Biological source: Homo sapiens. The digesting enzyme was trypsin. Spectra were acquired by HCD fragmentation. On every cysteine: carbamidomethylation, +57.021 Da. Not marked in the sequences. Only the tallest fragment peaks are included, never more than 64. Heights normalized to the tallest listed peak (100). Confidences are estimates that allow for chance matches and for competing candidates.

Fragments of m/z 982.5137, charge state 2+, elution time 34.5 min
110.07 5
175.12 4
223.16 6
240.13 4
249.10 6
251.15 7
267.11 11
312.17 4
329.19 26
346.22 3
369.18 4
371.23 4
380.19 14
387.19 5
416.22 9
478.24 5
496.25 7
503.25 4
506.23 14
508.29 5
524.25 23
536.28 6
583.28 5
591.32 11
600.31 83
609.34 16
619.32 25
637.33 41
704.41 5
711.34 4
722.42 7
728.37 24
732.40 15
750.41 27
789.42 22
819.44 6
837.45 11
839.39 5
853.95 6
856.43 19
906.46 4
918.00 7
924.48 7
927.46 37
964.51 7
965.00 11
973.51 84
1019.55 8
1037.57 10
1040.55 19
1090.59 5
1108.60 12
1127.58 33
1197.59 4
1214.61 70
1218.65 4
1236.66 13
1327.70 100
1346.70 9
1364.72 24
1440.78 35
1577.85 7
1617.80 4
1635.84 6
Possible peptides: {"EKEHILSSLAQQPSSPGR": "99%"}
Monoisotopic mass: 1963.0123 Da; Precursor mass error: +0.3 ppm; Intensity explained: 95%; Cleavages seen: 16 of 17; From protein: Sodium-dependent phosphate transport protein 3 (SLC17A2, O00624); Residues: 245-262; Protein's organism: Homo sapiens; Precursor neutral mass: 1963.013 Da; Order not fixed by the main ion series: P16-G17
Fragment matches: 1327.70 is y13; 973.51 is parent-H2O++; 600.31 is y6; 1214.61 is y12; 637.33 is b5; 927.46 is y9; 1440.78 is y14; 1127.58 is y11; 750.41 is b6; 329.19 is y3; 619.32 is b5-H2O; 1364.72 is b12; 728.37 is y7; 524.25 is b4; 789.42 is y15++; 856.43 is y8; 1040.55 is y10; 609.34 is a5; 732.40 is b6-H2O; 506.23 is b4-H2O; 380.19 is int(EHI); 1236.66 is b11; 1108.60 is b10; 267.11 is int(EH); 837.45 is b7; 1037.57 is b9; 1346.70 is b12-H2O; 416.22 is y4; 1019.55 is b9-H2O; 251.15 is int(HI); 918.00 is y17++; 924.48 is b8; 1577.85 is y15; 722.42 is a6; 496.25 is a4; 853.95 is y16++; 223.16 is int(HI-CO); 819.44 is b7-H2O; 249.10 is int(EH-H2O); 1635.84 is b15; 387.19 is b3; 110.07 is imm. H; 583.28 is y6-NH3; 1090.59 is b10-H2O; 508.29 is int(KEHI); 839.39 is y8-NH3; 240.13 is b2-H2O; 711.34 is y7-NH3; 906.46 is b8-H2O; 1218.65 is b11-H2O; 312.17 is y3-NH3; 175.12 is y1; 369.18 is b3-H2O; 1197.59 is y12-NH3; 503.25 is y5